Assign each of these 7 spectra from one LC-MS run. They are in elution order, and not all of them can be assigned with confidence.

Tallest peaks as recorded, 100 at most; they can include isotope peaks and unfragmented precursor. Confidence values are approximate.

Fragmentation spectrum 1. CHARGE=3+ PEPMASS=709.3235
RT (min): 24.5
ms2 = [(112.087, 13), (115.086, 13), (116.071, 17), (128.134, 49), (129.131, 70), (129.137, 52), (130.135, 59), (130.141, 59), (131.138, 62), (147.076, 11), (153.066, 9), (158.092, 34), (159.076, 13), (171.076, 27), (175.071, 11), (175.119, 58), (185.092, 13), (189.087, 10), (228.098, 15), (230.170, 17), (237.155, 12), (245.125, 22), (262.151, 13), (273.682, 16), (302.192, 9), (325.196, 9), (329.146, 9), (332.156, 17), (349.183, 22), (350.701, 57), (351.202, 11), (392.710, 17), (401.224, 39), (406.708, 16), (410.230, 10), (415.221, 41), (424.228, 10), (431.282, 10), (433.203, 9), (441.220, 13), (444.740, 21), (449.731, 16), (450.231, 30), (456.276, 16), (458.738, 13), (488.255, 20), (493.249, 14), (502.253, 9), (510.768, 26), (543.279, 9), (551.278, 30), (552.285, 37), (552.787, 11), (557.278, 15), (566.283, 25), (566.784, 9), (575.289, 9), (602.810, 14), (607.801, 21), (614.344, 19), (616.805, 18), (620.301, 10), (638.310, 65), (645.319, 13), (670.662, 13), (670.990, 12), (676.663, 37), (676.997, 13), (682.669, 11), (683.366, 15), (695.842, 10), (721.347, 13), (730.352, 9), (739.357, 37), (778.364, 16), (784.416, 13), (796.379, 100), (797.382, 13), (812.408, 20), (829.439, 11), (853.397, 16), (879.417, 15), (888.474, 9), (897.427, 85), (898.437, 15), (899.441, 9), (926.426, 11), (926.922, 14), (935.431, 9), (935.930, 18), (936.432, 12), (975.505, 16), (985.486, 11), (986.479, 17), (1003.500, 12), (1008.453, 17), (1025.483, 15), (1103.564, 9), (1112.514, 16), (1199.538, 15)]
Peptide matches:
1. (tmt)-SRTGS(ph)ESSQTGTSTTSSR, probability 99%
Mods: a TMT 6/10/11-plex tag on the N-terminus and phosphorylation on S5
Explained peaks: 112.087: immonium R-NH3 | 128.134: reporter | 129.131: reporter | 129.137: reporter | 130.135: reporter | 130.141: reporter | 131.138: reporter | 147.076: internal SS-CO | 158.092: y1-NH3 | 159.076: internal TG | 171.076: internal TS-H2O | 175.071: internal SS | 175.119: y1 | 189.087: internal TS | 230.170: intact tag | 237.155: b2++ | 245.125: y2-NH3 | 262.151: y2 | 332.156: y3-NH3 | 349.183: y3 | 350.701: b5-H3PO4++ | 351.202: b5-H3PO4++ isotope | 415.221: b6-H3PO4++ | 433.203: y4-NH3 | 450.231: y4 | 456.276: b2-NH3 | 458.738: b7-H3PO4++ | 502.253: b8-H3PO4++ | 551.278: y5 | 566.283: b9-H3PO4++ | 566.784: b9-H3PO4++ isotope | 614.344: b4-NH3 | 616.805: b10-H3PO4++ | 620.301: y6-H2O | 638.310: y6 | 645.319: b11-H3PO4++ | 676.663: precursor-H3PO4+++ | 676.997: precursor-H3PO4+++ isotope | 695.842: b12-H3PO4++ | 721.347: y7-H2O | 739.357: y7 | 778.364: y8-H2O | 796.379: y8 | 797.382: y8 isotope | 829.439: b6-H3PO4 | 879.417: y9-H2O | 897.427: y9 | 898.437: y9 isotope | 899.441: y9 2nd isotope | 1003.500: b8-H3PO4 | 1008.453: y10-NH3 | 1025.483: y10 | 1112.514: y11 | 1199.538: y12

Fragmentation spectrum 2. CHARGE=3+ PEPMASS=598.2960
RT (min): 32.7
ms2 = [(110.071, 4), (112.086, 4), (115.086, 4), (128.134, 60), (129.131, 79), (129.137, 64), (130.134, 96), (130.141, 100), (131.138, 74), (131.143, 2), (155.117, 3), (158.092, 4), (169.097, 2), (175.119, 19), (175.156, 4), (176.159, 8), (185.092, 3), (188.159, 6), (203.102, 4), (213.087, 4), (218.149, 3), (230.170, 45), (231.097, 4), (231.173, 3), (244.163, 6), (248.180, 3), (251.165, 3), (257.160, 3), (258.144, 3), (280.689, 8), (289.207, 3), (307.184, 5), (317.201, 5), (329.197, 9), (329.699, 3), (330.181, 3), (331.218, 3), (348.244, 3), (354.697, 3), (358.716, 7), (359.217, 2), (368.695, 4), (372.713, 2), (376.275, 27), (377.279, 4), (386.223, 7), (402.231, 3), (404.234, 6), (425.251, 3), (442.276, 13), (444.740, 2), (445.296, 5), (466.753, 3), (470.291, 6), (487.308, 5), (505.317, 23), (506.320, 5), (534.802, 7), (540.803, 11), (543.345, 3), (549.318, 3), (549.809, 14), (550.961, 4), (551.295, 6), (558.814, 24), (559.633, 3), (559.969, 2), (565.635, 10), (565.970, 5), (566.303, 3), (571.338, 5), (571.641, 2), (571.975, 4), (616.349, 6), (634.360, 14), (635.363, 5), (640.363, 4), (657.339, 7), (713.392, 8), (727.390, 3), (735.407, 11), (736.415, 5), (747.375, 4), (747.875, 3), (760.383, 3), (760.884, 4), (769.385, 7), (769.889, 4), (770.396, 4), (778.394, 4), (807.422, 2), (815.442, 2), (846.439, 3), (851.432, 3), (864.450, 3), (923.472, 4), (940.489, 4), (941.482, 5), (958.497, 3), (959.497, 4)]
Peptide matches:
1. (tmt)-TRTS(ph)SSETEEK(tmt), probability 85%
2. (tmt)-TRT(ph)SSSETEEK(tmt), probability 5%
The site of the modification is ambiguous.
Mods: a TMT 6/10/11-plex tag on the N-terminus, phosphorylation on S4 and a TMT 6/10/11-plex tag on K11
Explained peaks for the leading candidate: 112.086: immonium R-NH3 | 128.134: reporter | 129.131: reporter | 129.137: reporter | 130.134: reporter | 130.141: reporter | 131.138: reporter | 131.143: reporter | 230.170: intact tag | 231.173: intact tag isotope | 244.163: b2++ | 329.197: b4-H3PO4++ | 329.699: b4-H3PO4++ isotope | 331.218: b1 | 372.713: b5-H3PO4++ | 376.275: y1 | 377.279: y1 isotope | 470.291: b2-NH3 | 487.308: y2-H2O | 505.317: y2 | 506.320: y2 isotope | 565.635: precursor-H3PO4+++ | 565.970: precursor-H3PO4+++ isotope | 566.303: precursor-H3PO4+++ 2nd isotope | 571.338: b3-NH3 | 616.349: y3-H2O | 634.360: y3 | 635.363: y3 isotope | 735.407: y4 | 736.415: y4 isotope | 846.439: y5-H2O | 864.450: y5

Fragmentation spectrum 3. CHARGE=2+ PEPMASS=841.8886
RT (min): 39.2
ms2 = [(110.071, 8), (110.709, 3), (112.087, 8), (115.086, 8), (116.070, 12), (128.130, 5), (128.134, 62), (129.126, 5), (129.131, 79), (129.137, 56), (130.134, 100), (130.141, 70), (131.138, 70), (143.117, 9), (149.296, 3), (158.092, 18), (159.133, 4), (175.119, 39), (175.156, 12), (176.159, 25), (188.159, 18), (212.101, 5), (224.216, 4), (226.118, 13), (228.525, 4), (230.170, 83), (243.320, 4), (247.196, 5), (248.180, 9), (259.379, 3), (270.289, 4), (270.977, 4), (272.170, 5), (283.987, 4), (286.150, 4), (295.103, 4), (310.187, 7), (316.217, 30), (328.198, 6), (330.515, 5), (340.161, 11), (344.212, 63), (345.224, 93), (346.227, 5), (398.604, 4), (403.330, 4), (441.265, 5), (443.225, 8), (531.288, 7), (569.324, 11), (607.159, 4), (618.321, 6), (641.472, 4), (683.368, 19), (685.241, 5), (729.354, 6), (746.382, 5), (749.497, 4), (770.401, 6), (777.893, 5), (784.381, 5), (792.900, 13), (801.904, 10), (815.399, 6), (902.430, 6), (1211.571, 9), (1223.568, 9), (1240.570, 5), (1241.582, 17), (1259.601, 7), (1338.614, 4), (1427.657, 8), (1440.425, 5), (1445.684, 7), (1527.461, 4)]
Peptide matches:
1. (tmt)-NPQNSS(ph)QSADGLR, probability 98%
Mods: a TMT 6/10/11-plex tag on the N-terminus and phosphorylation on S6
Explained peaks: 112.087: immonium R-NH3 | 128.130: reporter | 128.134: reporter | 129.126: reporter | 129.131: reporter | 129.137: reporter | 130.134: reporter | 130.141: reporter | 131.138: reporter | 158.092: y1-NH3 | 175.119: y1 | 226.118: internal PQ | 230.170: intact tag | 316.217: a1 | 328.198: y3-NH3 | 340.161: internal PQN | 344.212: b1 | 345.224: y3 | 346.227: y3 isotope | 441.265: b2 | 443.225: y4-NH3 | 531.288: y5 | 569.324: b3 | 618.321: y6 | 683.368: b4 | 729.354: y7-NH3 | 746.382: y7 | 770.401: b5 | 792.900: precursor-H3PO4++ | 815.399: y8-H3PO4 | 902.430: y9-H3PO4 | 1240.570: b10-H3PO4 | 1241.582: y12-H3PO4

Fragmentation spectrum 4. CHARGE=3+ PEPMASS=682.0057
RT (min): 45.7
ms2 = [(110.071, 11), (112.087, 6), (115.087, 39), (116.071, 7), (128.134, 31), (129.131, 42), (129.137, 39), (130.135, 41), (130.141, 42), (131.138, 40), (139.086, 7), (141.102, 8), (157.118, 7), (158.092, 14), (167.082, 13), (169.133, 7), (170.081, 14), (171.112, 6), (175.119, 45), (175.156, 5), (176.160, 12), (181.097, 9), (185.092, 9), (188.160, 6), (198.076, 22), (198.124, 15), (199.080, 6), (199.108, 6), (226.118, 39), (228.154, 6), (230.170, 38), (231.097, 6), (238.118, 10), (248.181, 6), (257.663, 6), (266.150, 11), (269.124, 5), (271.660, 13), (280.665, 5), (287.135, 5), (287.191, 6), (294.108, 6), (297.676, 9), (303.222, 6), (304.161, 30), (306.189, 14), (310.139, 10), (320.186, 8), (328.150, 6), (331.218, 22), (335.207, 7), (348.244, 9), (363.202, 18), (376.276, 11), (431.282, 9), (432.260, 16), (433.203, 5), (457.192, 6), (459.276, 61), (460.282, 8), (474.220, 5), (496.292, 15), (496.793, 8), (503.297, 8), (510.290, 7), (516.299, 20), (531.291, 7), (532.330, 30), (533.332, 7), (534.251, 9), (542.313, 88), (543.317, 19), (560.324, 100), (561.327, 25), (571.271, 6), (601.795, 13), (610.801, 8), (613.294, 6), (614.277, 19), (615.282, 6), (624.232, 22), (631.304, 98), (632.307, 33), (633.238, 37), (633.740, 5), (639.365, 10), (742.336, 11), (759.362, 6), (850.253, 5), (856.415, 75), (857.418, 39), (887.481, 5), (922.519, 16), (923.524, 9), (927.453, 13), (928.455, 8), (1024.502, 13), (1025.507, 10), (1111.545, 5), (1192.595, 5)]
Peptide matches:
1. (tmt)-TQTPPVS(ph)PAPQPTEER, probability 98%
Mods: a TMT 6/10/11-plex tag on the N-terminus and phosphorylation on S7
Explained peaks: 112.087: immonium R-NH3 | 128.134: reporter | 129.131: reporter | 129.137: reporter | 130.135: reporter | 130.141: reporter | 131.138: reporter | 158.092: y1-NH3 | 171.112: internal TP-CO | 175.119: y1 | 181.097: internal TP-H2O | 198.124: internal PQ-CO | 199.108: internal TP | 226.118: internal PQ | 230.170: intact tag | 231.097: internal TE | 266.150: internal PAP | 287.135: y2-NH3 | 303.222: a1 | 304.161: y2 | 310.139: internal PTE-H2O | 328.150: internal PTE | 331.218: b1 | 431.282: a2 | 433.203: y3 | 457.192: internal PTEE | 459.276: b2 | 460.282: b2 isotope | 532.330: a3 | 533.332: a3 isotope | 534.251: y4 | 542.313: b3-H2O | 543.317: b3-H2O isotope | 560.324: b3 | 561.327: b3 isotope | 613.294: y5-H2O | 614.277: y5-NH3 | 615.282: y5-NH3 isotope | 631.304: y5 | 632.307: y5 isotope | 639.365: b4-H2O | 742.336: y6-NH3 | 759.362: y6 | 856.415: y7 | 857.418: y7 isotope | 922.519: b7-H3PO4 | 923.524: b7-H3PO4 isotope | 927.453: y8 | 928.455: y8 isotope | 1024.502: y9 | 1025.507: y9 isotope | 1192.595: y11-H3PO4

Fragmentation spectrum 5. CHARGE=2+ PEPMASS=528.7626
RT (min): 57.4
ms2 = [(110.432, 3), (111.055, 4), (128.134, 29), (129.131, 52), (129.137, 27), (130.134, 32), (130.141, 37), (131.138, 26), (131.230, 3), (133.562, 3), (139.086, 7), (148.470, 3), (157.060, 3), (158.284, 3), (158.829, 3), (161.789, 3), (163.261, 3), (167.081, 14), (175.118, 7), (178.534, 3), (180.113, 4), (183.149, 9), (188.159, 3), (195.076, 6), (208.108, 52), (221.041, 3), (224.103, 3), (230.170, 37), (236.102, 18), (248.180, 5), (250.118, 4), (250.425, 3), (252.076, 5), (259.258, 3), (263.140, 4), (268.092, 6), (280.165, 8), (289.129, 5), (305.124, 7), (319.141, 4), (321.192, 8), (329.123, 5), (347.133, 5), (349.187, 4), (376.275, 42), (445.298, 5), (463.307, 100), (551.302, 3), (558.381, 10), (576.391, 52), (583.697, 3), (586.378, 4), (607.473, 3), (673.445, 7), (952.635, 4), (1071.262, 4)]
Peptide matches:
1. (ac)-SSS(ph)PLSK(tmt), probability 75%
2. (ac)-SS(ph)SPLSK(tmt), probability 15%
The site of the modification is ambiguous.
Explained peaks for the leading candidate: 128.134: reporter | 129.131: reporter | 129.137: reporter | 130.134: reporter | 130.141: reporter | 131.138: reporter | 230.170: intact tag | 376.275: y1 | 445.298: y2-H2O | 463.307: y2 | 558.381: y3-H2O | 576.391: y3 | 673.445: y4

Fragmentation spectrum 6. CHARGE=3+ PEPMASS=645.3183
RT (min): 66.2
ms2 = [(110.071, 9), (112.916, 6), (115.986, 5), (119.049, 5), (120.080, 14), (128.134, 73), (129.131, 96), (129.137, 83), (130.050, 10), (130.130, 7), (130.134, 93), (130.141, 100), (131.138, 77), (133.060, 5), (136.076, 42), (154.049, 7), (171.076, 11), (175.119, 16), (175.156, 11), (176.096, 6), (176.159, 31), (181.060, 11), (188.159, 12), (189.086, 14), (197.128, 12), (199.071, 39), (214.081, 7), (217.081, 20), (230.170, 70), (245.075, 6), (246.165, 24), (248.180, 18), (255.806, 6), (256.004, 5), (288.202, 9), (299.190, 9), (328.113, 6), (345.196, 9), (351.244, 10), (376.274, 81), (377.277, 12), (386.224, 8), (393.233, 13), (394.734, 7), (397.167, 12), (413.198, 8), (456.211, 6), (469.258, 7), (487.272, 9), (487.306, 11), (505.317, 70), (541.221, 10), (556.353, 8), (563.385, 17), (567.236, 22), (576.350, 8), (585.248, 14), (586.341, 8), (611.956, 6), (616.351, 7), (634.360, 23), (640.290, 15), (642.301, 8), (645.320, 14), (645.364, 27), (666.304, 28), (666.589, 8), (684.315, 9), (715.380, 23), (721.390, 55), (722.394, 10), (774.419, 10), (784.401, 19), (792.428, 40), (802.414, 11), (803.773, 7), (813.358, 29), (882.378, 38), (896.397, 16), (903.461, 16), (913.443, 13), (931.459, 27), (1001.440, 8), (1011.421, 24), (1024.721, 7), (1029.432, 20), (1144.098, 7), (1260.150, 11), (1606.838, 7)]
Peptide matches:
1. (tmt)-S(ph)STVESEIASEEK(tmt), probability 95%
2. (tmt)-SS(ph)TVESEIASEEK(tmt), probability 5%
The site of the modification is ambiguous.
Mods: a TMT 6/10/11-plex tag on the N-terminus, phosphorylation on S1 and a TMT 6/10/11-plex tag on K13
Explained peaks for the leading candidate: 128.134: reporter | 129.131: reporter | 129.137: reporter | 130.130: reporter | 130.134: reporter | 130.141: reporter | 131.138: reporter | 171.076: internal ST-H2O | 189.086: internal ST | 199.071: internal ES-H2O | 217.081: internal ES | 230.170: intact tag | 376.274: y1 | 377.277: y1 isotope | 386.224: b2-H3PO4 | 397.167: b1 | 487.272: b3-H3PO4 | 487.306: y2-H2O | 505.317: y2 | 567.236: b3-H2O | 585.248: b3 | 586.341: b4-H3PO4 | 616.351: y3-H2O | 634.360: y3 | 645.320: precursor+++ | 666.304: b4-H2O | 684.315: b4 | 715.380: b5-H3PO4 | 721.390: y4 | 722.394: y4 isotope | 774.419: y5-H2O | 792.428: y5 | 802.414: b6-H3PO4 | 813.358: b5 | 882.378: b6-H2O | 931.459: b7-H3PO4 | 1001.440: a7 | 1011.421: b7-H2O | 1029.432: b7

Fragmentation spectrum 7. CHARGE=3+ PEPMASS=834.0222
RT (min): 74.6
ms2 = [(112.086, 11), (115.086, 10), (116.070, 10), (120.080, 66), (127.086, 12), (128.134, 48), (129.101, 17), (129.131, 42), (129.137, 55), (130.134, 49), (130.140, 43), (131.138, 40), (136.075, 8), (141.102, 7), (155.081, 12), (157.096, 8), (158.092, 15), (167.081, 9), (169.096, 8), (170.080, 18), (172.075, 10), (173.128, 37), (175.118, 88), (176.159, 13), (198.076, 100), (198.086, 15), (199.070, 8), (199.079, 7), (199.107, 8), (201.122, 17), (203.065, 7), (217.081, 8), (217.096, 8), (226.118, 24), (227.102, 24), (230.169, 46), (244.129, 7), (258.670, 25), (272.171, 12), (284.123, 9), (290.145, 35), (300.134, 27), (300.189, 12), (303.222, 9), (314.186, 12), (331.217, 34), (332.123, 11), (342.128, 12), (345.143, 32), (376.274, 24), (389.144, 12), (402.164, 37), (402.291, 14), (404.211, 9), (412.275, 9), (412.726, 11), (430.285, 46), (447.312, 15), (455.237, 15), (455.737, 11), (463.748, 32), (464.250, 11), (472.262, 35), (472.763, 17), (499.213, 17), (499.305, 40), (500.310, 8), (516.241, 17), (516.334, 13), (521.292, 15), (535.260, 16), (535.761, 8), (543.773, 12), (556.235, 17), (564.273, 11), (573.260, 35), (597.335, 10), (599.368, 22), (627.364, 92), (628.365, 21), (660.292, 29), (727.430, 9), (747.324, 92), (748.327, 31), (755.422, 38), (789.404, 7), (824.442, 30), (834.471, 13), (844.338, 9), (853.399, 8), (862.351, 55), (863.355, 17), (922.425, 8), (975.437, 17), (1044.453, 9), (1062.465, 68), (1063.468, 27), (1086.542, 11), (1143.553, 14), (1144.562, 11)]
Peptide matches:
1. (tmt)-TVS(ph)QQS(ph)FDGVSLDSSGPEDR, probability 99%
Mods: a TMT 6/10/11-plex tag on the N-terminus, phosphorylation on S3 and phosphorylation on S6
Explained peaks: 112.086: immonium R-NH3 | 120.080: immonium F | 127.086: internal GP-CO | 128.134: reporter | 129.101: internal GV-CO | 129.131: reporter | 129.137: reporter | 130.134: reporter | 130.140: reporter | 131.138: reporter | 155.081: internal GP | 157.096: internal GV | 158.092: y1-NH3 | 173.128: internal SL-CO | 175.118: y1 | 199.107: internal PE-CO | 201.122: internal SL | 203.065: internal DS | 226.118: internal GVS-H2O | 227.102: internal PE | 230.169: intact tag | 244.129: internal GVS | 284.123: internal GPE | 290.145: y2 | 300.189: internal VSL | 303.222: a1 | 331.217: b1 | 342.128: internal PED | 402.164: y3-NH3 | 402.291: a2 | 412.275: b2-H2O | 430.285: b2 | 499.213: y4-NH3 | 499.305: b3-H3PO4 | 500.310: b3-H3PO4 isotope | 516.241: y4 | 556.235: y5-NH3 | 573.260: y5 | 627.364: b4-H3PO4 | 628.365: b4-H3PO4 isotope | 660.292: y6 | 747.324: y7 | 748.327: y7 isotope | 755.422: b5-H3PO4 | 844.338: y8-H2O | 853.399: b5 | 862.351: y8 | 863.355: y8 isotope | 922.425: b6-H3PO4 | 975.437: y9 | 1044.453: y10-H2O | 1062.465: y10 | 1063.468: y10 isotope

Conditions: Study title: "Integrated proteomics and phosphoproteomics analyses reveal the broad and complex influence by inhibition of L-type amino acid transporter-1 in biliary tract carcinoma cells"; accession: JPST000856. Sample organism: Homo sapiens. Four biliary tract cancer cell lines were treated with the LAT1-specific inhibitor JPH203 to examine changes in protein expression and phosphorylation signalling. Treated and control samples of each cell line were labelled with tandem mass tags and analysed as whole proteome and as IMAC-enriched phosphoproteome, each labelled set split into several fractions. Conditions of this sample: strain: KKU-100; material: biliary tract cancer cells; extract: IMAC phosphopeptide enrichment. Enzyme: trypsin. The peptides were measured on Q Exactive.